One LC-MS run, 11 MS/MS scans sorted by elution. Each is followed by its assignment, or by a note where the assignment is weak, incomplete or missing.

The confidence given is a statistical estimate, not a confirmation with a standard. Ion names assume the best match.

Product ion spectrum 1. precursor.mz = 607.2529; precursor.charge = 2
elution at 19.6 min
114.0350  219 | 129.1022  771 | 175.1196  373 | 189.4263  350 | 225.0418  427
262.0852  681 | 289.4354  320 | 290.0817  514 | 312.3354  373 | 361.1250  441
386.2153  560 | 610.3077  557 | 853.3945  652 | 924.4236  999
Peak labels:
| m/z | ion |
|---|---|
| 175.1196 | y1 |
| 386.2153 | y4 |
| 610.3077 | y6 |
| 853.3945 | y8 |
| 924.4236 | y9 |
| 290.0817 | b2 |
| 262.0852 | a2 |
Peptide call: C(+57.02)EADQSHGGPR (secure, 99%)
Mass error: -2.4 ppm
Explained intensity: 60%
Source protein: TRAF-type zinc finger domain-containing protein 1 (TRAFD1, O14545)
Termini: one end was not made by the enzyme
Order taken from the database: C1-E2, D4-Q5, S6-H7, G8-P10

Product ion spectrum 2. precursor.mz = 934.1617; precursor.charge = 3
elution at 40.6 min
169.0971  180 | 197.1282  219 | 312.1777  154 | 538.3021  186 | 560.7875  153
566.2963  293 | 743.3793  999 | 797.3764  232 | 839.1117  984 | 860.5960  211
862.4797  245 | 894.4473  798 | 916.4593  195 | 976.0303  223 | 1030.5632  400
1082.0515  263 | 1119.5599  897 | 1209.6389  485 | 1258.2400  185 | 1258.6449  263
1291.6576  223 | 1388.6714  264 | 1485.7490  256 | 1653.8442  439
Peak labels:
| m/z | ion |
|---|---|
| 312.1777 | y2 |
| 894.4473 | y8 |
| 1119.5599 | y11 |
| 1291.6576 | y13 |
| 1485.7490 | y15 |
| 743.3793 | y15^2 |
| 1653.8442 | y17 |
| 1209.6389 | y26^2 |
| 839.1117 | y27^3 |
| 197.1282 | b2-18 |
| 169.0971 | internal AP |
Peptide call: ITAPPGTAAAPAKPAPPATPGAPTSPAEHR (probable, 90%)
Mass error: -1.3 ppm
Explained intensity: 64%
Source protein: Distal membrane-arm assembly complex protein 1 (DMAC1, Q96GE9)
Termini: one end was not made by the enzyme
Order taken from the database: I1-A3, P5-K13, P14-A15, A18-T19, P20-A22, P23-E28, H29-R30

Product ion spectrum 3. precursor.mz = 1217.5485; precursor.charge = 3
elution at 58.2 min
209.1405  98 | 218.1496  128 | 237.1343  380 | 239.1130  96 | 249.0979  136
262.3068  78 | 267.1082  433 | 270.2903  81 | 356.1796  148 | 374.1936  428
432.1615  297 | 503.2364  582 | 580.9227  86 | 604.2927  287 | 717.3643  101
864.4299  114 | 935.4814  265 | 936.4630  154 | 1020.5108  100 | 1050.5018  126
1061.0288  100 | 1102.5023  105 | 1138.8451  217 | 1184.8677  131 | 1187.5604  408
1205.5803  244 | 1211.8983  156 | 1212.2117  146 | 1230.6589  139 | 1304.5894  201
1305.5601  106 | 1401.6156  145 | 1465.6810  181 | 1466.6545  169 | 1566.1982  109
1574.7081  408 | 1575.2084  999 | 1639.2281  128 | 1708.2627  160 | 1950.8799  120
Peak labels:
| m/z | ion |
|---|---|
| 218.1496 | y2 |
| 604.2927 | y6 |
| 935.4814 | y9 |
| 1050.5018 | y10 |
| 1187.5604 | y11 |
| 1304.5894 | y23^2 |
| 1574.7081 | y28^2 |
| 1639.2281 | y29^2 |
| 1138.8451 | y30^3 |
| 237.1343 | b2 |
| 374.1936 | b3 |
| 503.2364 | b4 |
| 1566.1982 | y28-17^2 |
| 356.1796 | b3-18 |
| 1708.2627 | b30-18^2 |
| 209.1405 | a2 |
| 239.1130 | internal HE-28 |
| 249.0979 | internal HE-18 |
| 267.1082 | internal HE |
| 1575.2084 | y28^2+i |
Peptide call: VHHEPQLSDKVHN(+0.98)DAQSFDYDHDAFLGAEEAK (favoured, 65%); alternatively VHHEPQLSDKVHNDAQ(+0.98)SFDYDHDAFLGAEEAK (outside chance, 10%); alternatively something unlisted (outside chance, 25%)

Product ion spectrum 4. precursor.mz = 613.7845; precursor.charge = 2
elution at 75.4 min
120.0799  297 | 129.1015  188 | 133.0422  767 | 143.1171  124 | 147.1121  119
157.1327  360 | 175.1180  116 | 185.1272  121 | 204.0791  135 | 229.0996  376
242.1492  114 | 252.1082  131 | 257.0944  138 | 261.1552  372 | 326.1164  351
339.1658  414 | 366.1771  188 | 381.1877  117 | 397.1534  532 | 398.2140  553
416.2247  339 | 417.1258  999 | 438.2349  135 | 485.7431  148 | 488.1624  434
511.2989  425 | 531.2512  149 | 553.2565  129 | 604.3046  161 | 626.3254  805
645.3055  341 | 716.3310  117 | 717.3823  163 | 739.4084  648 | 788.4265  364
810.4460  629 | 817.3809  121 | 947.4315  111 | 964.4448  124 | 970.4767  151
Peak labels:
| m/z | ion |
|---|---|
| 147.1121 | y1 |
| 261.1552 | y2 |
| 398.2140 | y3 |
| 511.2989 | y4 |
| 626.3254 | y5 |
| 739.4084 | y6 |
| 810.4460 | y7 |
| 970.4767 | y8 |
| 485.7431 | y8^2 |
| 257.0944 | b2 |
| 417.1258 | b3 |
| 488.1624 | b4 |
| 129.1015 | y1-18 |
| 381.1877 | y3-17 |
| 229.0996 | a2 |
| 157.1327 | internal AI-28 |
| 185.1272 | internal AI |
| 252.1082 | internal HN |
| 366.1771 | internal DIH |
| 133.0422 | C(cam) immonium |
Peptide call: C(+39.99)LC(+57.02)AIDIHNK (favoured, 75%); alternatively something unlisted (outside chance, 25%)

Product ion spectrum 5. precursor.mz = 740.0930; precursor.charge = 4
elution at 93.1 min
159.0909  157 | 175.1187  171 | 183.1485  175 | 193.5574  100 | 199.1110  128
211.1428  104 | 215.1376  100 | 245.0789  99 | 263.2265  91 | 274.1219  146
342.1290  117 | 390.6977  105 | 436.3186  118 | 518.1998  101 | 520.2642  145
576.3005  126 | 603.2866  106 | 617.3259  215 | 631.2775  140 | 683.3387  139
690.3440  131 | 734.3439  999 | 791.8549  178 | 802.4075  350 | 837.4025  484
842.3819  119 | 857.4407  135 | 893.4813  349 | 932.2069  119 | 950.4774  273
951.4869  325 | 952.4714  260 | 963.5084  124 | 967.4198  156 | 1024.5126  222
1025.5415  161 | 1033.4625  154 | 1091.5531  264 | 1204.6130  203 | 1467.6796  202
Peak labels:
| m/z | ion |
|---|---|
| 175.1187 | y1 |
| 576.3005 | y4 |
| 690.3440 | y5 |
| 837.4025 | y6 |
| 950.4774 | y7 |
| 1467.6796 | y12 |
| 734.3439 | y12^2 |
| 791.8549 | y13^2 |
| 842.3819 | y14^2 |
| 967.4198 | y16^2 |
| 683.3387 | b5 |
| 390.6977 | b6^2 |
| 893.4813 | b7 |
| 1024.5126 | b8 |
| 183.1485 | internal PI-28 |
| 211.1428 | internal PI |
| 274.1219 | internal C(+57.02)I |
| 342.1290 | internal DPE |
| 518.1998 | internal PEN(-17.03)GH |
| 951.4869 | y7+i |
Peptide call: YKVEYPIMYSTDPEN(-17.03)GHIFNC(+57.02)IQR (favoured, 70%); alternatively something unlisted (outside chance, 30%)

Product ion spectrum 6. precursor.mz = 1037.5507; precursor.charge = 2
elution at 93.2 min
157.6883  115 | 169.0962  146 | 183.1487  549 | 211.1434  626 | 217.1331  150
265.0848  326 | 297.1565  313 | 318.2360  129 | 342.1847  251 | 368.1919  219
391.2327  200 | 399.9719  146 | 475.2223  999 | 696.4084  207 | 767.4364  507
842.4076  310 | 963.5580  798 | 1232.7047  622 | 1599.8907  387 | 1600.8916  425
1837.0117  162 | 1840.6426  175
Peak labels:
| m/z | ion |
|---|---|
| 265.0848 | y2 |
| 475.2223 | y4 |
| 842.4076 | y9 |
| 696.4084 | b8 |
| 767.4364 | b9 |
| 963.5580 | b11 |
| 1232.7047 | b14 |
| 1599.8907 | b19 |
| 169.0962 | internal PA |
| 183.1487 | internal PL-28 |
| 211.1434 | internal PL |
| 297.1565 | internal PAAG |
| 342.1847 | internal PLM |
| 368.1919 | internal PAAGA |
| 1600.8916 | b19+i |
Peptide call: KPAAGLSAAPVPTAPAAGAPLMD (probable, 90%)
Mass error: -2.9 ppm
Explained intensity: 86%
Source protein: Reticulon-4 (RTN4, Q9NQC3)
Termini: one end was not made by the enzyme
Order taken from the database: K1-A8, P10-V11, P12-A14, P15-A19, P20-L21, M22-D23

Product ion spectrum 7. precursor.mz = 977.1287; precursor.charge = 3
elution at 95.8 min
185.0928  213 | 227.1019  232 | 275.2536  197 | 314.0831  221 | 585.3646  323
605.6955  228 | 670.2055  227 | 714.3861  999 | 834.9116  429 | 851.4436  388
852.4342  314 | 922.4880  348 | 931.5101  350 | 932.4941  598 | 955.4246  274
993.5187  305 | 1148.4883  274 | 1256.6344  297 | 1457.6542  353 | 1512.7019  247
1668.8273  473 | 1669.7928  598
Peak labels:
| m/z | ion |
|---|---|
| 714.3861 | y6 |
| 851.4436 | y7 |
| 922.4880 | y8 |
| 993.5187 | y9 |
| 834.9116 | y15^2 |
| 1148.4883 | b10 |
| 185.0928 | internal PS |
| 227.1019 | internal PE |
Peptide call: FPETLDEGMQIPSTQFDAAHPTNVQR (uncertain, 60%); alternatively something unlisted (uncertain, 40%)

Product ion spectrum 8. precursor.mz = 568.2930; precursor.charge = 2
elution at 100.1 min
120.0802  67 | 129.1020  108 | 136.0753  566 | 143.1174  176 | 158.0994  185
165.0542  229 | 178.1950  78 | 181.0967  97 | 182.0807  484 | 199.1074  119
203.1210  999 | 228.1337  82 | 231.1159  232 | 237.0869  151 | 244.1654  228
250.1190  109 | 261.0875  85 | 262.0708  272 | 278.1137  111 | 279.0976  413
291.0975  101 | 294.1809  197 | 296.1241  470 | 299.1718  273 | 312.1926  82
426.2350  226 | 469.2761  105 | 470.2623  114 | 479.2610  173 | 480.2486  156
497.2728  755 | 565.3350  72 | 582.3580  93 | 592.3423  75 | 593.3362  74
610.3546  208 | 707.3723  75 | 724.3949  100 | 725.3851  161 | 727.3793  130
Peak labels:
| m/z | ion |
|---|---|
| 182.0807 | y1 |
| 296.1241 | y2 |
| 480.2486 | y4 |
| 707.3723 | y6 |
| 231.1159 | b2 |
| 727.3793 | b7 |
| 278.1137 | y2-18 |
| 279.0976 | y2-17 |
| 203.1210 | a2 |
| 181.0967 | internal PT-18 |
| 199.1074 | internal PT |
| 228.1337 | internal IN |
| 294.1809 | internal PTI-18 |
| 299.1718 | internal INA |
| 312.1926 | internal PTI |
| 426.2350 | internal PTIN |
| 497.2728 | internal PTINA |
| 610.3546 | internal PTINAI |
| 136.0753 | Y immonium |
Peptide call: MVPTINAINY (secure, 99%)
Mass error: -2.5 ppm
Explained intensity: 67%
Source protein: RPE-retinal G protein-coupled receptor (RGR, P47804)
Termini: one end was not made by the enzyme
Order taken from the database: M1-V2, P3-T4, I5-N6

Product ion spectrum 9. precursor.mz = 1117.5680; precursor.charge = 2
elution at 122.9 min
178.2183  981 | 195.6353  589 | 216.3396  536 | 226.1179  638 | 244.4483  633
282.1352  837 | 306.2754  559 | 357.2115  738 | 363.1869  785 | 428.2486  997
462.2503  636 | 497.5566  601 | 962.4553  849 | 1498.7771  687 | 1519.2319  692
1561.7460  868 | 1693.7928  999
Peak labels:
| m/z | ion |
|---|---|
| 363.1869 | y3 |
| 462.2503 | y4 |
| 962.4553 | y8 |
| 1561.7460 | y13 |
| 357.2115 | b4 |
| 428.2486 | b5 |
| 226.1179 | b3-18 |
Peptide call: ATALAIMGDKLWWADQVSEK with an M+1 precursor (probable, 90%)
Explained intensity: 44%
Source protein: Prolow-density lipoprotein receptor-related protein 1 (LRP1, Q07954)
Order taken from the database: A1-L4, I6-M7, G8-W12, W13-Q16, S18-K20

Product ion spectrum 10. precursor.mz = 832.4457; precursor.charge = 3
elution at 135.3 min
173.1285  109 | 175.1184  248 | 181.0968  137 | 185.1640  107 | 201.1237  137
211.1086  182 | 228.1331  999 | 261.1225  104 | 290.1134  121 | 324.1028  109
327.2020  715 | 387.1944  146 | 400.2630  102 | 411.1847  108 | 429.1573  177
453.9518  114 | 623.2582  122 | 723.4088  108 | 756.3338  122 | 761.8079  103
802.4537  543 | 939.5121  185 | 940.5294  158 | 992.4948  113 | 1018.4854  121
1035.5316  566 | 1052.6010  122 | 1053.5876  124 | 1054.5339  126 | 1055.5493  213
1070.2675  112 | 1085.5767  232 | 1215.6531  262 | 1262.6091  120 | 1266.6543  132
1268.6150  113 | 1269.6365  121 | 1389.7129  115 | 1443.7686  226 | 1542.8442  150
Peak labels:
| m/z | ion |
|---|---|
| 175.1184 | y1 |
| 802.4537 | y8 |
| 939.5121 | y9 |
| 1052.6010 | y10 |
| 1215.6531 | y11 |
| 1443.7686 | y13 |
| 1542.8442 | y14 |
| 1035.5316 | y19^2 |
| 228.1331 | b2 |
| 327.2020 | b3 |
| 211.1086 | b2-17 |
| 429.1573 | internal PESD |
Peptide call: VQVVPESDVVEVYLHPGAVVFGR (probable, 90%)
Mass error: -2.7 ppm
Explained intensity: 55%
Source protein: Mitochondrial inner membrane m-AAA protease component paraplegin (SPG7, Q9UQ90)
Order taken from the database: V1-Q2, P5-V9, E11-V12, P16-G22

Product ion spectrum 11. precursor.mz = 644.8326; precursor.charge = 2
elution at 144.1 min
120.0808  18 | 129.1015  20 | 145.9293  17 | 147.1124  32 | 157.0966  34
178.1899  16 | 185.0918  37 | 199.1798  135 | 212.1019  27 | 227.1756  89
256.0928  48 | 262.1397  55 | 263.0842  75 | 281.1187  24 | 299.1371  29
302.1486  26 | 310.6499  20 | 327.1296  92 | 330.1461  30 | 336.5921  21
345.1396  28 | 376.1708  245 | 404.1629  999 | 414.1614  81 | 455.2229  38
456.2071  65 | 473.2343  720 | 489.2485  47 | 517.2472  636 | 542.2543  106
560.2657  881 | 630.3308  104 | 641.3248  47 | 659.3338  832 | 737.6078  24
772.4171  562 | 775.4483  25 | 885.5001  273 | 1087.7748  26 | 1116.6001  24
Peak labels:
| m/z | ion |
|---|---|
| 147.1124 | y1 |
| 262.1397 | y2 |
| 473.2343 | y4 |
| 560.2657 | y5 |
| 659.3338 | y6 |
| 772.4171 | y7 |
| 885.5001 | y8 |
| 404.1629 | b3 |
| 517.2472 | b4 |
| 630.3308 | b5 |
| 129.1015 | y1-18 |
| 455.2229 | y4-18 |
| 456.2071 | y4-17 |
| 542.2543 | y5-18 |
| 641.3248 | y6-18 |
| 263.0842 | a2 |
| 376.1708 | a3 |
| 489.2485 | a4 |
| 157.0966 | internal SP-28 |
| 185.0918 | internal SP |
| 199.1798 | internal IL-28 |
| 212.1019 | internal PN |
| 227.1756 | internal IL |
| 327.1296 | internal PND |
| 414.1614 | internal SPND |
| 120.0808 | F immonium |
Peptide call: C(+39.99)FILLVSPNDK (favoured, 70%); alternatively something unlisted (outside chance, 30%)

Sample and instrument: Biological source: Homo sapiens. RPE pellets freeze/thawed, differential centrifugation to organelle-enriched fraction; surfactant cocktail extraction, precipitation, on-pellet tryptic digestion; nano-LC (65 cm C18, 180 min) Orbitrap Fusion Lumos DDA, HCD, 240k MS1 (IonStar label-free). Recorded for this sample: material: retinal pigment epithelium, organelle-enriched fraction; clinical group: no AMD (Minnesota Grading System stage 1). Protease: trypsin. Note that the instrument was Orbitrap Fusion Lumos.